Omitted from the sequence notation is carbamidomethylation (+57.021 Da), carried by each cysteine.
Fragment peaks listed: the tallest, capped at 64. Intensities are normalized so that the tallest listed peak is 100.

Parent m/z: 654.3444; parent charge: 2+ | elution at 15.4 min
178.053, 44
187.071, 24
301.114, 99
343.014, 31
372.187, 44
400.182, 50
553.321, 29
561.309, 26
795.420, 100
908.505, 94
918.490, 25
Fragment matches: 553.321 is y4 | 795.420 is y6 +NQ | 908.505 is y7 +I | 561.309 is y9^2 +NV | 187.071 is b2 +DA | 301.114 is b3 +N | 400.182 is b4 +V | 372.187 is a4
Putative IDs:
#1 DANVINQHIQR [0.99]
Calculated monoisotopic mass: 1306.6742 Da; Error: +0.0 ppm; Cleavages seen: 5 of 10; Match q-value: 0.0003; Measured neutral mass: 1306.674 Da; Residues whose order the peaks leave open: D1-A2, N6-Q7, H8-R11

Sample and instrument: Metaproteomic analysis of biological traces recovered from historical garments to identify proteins from humans, microbes and other organisms. Thirteen textile samples were analysed. Sample details: material: biological traces on historical clothing; extract: SDS-PAGE single band, trypsin digest. Digestion: trypsin. The mass spectrometer used for acquisition was Orbitrap Astral.